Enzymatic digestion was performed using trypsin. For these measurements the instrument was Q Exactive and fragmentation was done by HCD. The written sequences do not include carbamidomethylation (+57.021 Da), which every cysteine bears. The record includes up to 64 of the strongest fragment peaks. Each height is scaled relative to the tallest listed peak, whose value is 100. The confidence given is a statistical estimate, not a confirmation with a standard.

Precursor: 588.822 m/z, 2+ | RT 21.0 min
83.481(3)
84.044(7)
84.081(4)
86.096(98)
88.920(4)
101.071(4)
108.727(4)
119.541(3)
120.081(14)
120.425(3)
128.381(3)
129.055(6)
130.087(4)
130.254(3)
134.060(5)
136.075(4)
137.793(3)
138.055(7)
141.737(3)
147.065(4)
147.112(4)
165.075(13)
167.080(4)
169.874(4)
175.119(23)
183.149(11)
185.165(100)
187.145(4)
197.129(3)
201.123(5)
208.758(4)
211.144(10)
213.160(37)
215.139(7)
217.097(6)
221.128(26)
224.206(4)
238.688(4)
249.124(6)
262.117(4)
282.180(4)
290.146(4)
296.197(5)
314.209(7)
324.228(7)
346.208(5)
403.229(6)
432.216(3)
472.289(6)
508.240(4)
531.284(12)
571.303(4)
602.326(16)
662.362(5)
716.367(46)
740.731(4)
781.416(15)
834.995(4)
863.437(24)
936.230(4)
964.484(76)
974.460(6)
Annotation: 84.044 is imm Q-NH3, 86.096 is imm L/I, 101.071 is imm Q, 120.081 is imm F, 175.119 is y1, 185.165 is a2, 187.145 is int. IT-CO, 197.129 is int. IT-H2O, 213.160 is b2, 215.139 is int. IT, 221.128 is int. TF-CO, 249.124 is int. TF, 262.117 is int. FN, 290.146 is y2, 296.197 is b3-H2O, 314.209 is b3, 403.229 is y3, 531.284 is y4, 602.326 is y5, 716.367 is y6, 863.437 is y7, 964.484 is y8
Putative IDs:
1. VITFNAQLDR, near certain, 99%
Calculated mass: 1175.6299 Da; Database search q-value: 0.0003